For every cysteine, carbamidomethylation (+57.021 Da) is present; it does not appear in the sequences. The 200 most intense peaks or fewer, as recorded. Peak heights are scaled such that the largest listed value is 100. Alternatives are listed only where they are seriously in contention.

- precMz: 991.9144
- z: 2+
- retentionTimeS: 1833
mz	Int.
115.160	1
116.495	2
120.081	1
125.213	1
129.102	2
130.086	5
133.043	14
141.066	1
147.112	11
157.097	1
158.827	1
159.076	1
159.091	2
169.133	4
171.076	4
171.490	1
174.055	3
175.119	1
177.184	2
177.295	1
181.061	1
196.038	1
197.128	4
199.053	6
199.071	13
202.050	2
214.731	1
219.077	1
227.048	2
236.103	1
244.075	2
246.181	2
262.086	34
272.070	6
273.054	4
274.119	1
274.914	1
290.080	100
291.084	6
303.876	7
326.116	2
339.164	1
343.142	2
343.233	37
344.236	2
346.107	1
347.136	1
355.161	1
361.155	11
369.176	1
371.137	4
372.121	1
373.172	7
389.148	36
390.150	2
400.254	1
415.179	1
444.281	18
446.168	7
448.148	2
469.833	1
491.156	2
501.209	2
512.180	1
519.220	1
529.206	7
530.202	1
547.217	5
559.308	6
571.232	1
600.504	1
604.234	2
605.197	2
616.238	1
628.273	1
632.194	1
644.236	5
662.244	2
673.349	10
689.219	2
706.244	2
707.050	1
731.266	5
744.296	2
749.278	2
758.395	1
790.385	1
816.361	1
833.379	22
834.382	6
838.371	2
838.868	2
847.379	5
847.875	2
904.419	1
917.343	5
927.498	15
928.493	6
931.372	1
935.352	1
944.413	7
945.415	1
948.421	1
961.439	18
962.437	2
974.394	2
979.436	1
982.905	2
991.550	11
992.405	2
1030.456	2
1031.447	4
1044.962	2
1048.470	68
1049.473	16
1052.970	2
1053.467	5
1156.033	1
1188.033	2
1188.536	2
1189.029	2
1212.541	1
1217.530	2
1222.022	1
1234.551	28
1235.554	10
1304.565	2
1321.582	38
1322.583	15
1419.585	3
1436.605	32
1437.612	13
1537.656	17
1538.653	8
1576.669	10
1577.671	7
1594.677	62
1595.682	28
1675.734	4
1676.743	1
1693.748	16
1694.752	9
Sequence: CEVGTDSWSQCNDTPVK - 99%
Mods: only the fixed ones
Chemical formula: C80H123N23O32S2
Calculated mass: 1981.8146 Da
Precursor error: -0.2 ppm
Intensity explained: 84%
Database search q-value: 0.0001
Observed mass: 1981.814 Da
Labelled peaks: y1-18 (129.102); y1-17 (130.086); a1 (133.043); internal GT-18 (141.066); y1 (147.112); internal VG (157.097); internal GT (159.076); imm. W (159.091); internal PV-28 (169.133); internal PV (197.128); y2 (246.181); a2 (262.086); b2-18 (272.070); internal SW (274.119); b2 (290.080); b2+i (291.084); y3 (343.233); y3+i (344.236); a3 (361.155); b3-18 (371.137); internal VGTD (373.172); b3 (389.148); b3+i (390.150); y4 (444.281); b4 (446.168); internal CNDT (491.156); a5 (519.220); b5-18 (529.206); b5 (547.217); y5 (559.308); b6-18 (644.236); b6 (662.244); y6 (673.349); b7-18 (731.266); b7 (749.278); y7-17 (816.361); y7 (833.379); y7+i (834.382); y15-18(2+) (838.371); y15-18(2+)+i (838.868); y15(2+) (847.379); y15(2+)+i (847.875); b8-18 (917.343); b8 (935.352); y8-17 (944.413); y8-17+i (945.415); y8 (961.439); y8+i (962.437); prec-18(2+) (982.905); y9-18 (1030.456); y9-17 (1031.447); y9 (1048.470); y9+i (1049.473); y10-17 (1217.530); y10 (1234.551); y10+i (1235.554); y11-17 (1304.565); y11 (1321.582); y11+i (1322.583); y12-17 (1419.585); y12 (1436.605); y12+i (1437.612); y13 (1537.656); y13+i (1538.653); y14-18 (1576.669); y14-18+i (1577.671); y14 (1594.677); y14+i (1595.682); y15-18 (1675.734); y15-18+i (1676.743); y15 (1693.748); y15+i (1694.752)

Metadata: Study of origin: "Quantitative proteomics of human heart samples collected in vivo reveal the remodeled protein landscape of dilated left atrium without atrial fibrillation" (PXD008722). The sample was obtained from Homo sapiens. Recorded for this sample: material: right atrium biopsy; clinical group: mitral valve regurgitation; fraction: 5. Protein cleavage by trypsin. Instrument used: Q Exactive. Fragmentation used: HCD.